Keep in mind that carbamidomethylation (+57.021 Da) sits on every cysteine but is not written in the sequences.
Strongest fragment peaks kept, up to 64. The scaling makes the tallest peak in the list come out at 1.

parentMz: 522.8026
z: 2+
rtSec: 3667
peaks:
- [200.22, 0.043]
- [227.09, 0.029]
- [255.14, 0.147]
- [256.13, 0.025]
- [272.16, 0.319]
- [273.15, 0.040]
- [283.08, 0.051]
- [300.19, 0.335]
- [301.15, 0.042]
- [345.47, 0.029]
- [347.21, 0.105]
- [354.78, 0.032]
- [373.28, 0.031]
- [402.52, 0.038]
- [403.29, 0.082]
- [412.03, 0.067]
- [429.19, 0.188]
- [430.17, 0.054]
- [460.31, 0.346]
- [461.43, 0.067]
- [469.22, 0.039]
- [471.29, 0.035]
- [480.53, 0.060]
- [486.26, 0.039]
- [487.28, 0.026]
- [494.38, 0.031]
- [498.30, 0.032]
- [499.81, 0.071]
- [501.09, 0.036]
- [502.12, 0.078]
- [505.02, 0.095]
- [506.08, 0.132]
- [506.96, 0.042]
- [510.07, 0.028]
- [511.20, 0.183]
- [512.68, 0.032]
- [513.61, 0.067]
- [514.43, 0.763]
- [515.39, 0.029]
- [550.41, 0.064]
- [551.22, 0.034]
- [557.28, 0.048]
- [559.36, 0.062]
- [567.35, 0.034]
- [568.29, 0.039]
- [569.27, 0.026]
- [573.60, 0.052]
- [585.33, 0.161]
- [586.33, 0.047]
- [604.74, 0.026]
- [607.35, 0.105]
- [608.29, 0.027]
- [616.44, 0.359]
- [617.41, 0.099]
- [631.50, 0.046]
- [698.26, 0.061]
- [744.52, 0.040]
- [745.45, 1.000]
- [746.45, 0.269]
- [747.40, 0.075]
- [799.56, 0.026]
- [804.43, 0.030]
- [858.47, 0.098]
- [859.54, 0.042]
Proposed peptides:
  WLEGVLTAR | 99%
PTMs: none | Elemental formula: C48H77N13O13 | Calculated mass: 1043.5764 Da | Share of listed intensity explained: 55% | Backbone bonds with an ion: 7 of 8 | Precursor neutral mass: 1043.591 Da | Order not shown by the fragments: A8-R9
Ion assignments: y(7) 745.45, y(6) 616.44, y(4) 460.31, b(2) 300.19, a(2) 272.16, y(7) isotope 746.45, b(3) 429.19, b(5) 585.33, y(3) 347.21, y(6) isotope 617.41, y(8) 858.47, y(4) isotope 461.43, y(5) 559.36, b(3) isotope 430.17, a(5) 557.28, b(5) isotope 586.33, y(8) isotope 859.54, b(4) 486.26, b(5)-H2O 567.35, b(7) 799.56

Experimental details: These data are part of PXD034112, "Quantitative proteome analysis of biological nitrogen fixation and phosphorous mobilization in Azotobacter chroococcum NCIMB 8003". Recorded for this sample: organism: Azotobacter chroococcum; strain: NCIMB 8003; material: cells. The protease here was trypsin. MS instrument: Orbitrap Fusion | fragmentation: CID. The fragment scans are low resolution (about ±0.5 m/z).